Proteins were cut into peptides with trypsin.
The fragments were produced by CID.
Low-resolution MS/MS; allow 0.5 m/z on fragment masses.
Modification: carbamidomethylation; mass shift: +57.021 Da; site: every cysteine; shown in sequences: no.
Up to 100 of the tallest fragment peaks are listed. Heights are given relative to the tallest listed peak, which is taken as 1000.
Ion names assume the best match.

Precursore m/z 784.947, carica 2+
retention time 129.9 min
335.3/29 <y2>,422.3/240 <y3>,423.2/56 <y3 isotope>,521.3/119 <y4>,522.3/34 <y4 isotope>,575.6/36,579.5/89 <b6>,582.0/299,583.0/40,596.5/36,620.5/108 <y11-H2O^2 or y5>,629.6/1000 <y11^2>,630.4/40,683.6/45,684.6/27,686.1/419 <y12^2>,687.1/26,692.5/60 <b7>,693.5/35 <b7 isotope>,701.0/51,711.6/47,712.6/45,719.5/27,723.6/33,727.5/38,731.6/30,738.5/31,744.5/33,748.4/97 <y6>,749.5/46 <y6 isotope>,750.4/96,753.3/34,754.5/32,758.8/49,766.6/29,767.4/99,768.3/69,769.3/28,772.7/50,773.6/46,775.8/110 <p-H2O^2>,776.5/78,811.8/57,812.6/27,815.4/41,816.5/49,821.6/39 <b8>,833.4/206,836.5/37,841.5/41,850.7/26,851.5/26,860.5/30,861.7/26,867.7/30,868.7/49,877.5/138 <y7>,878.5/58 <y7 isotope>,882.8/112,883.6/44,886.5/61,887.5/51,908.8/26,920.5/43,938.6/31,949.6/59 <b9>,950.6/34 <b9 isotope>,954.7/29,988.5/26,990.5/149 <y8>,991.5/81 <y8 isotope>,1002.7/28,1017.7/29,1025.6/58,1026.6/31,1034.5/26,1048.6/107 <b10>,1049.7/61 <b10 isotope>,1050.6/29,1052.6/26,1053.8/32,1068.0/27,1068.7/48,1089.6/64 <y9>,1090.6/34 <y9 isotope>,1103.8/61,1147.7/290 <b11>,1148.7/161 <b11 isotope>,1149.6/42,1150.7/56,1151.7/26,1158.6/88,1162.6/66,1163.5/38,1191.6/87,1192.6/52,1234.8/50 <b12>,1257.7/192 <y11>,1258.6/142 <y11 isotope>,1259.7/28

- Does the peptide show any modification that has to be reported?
  Negative.

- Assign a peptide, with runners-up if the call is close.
  VVLPAVLEQVVSCR
Match probability: 99%